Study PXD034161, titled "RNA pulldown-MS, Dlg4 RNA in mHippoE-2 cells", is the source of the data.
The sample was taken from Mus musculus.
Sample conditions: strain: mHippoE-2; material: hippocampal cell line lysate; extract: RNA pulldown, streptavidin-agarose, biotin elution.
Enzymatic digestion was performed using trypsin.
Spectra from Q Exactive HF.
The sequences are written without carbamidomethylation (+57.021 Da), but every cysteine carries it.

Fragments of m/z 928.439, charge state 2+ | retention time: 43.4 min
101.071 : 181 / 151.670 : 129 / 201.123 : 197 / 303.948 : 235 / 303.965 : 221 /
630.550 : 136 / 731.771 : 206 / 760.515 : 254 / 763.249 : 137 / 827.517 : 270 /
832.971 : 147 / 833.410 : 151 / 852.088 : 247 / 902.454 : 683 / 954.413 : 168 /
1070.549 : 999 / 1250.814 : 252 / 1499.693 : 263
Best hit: DLQGGGEEPAPTGGASGDLK, uncertain
Assignments:
1070.55  y12+
902.45  y10+
1499.69  y17+
201.12  a2+
101.07  Q immonium
954.41  b10+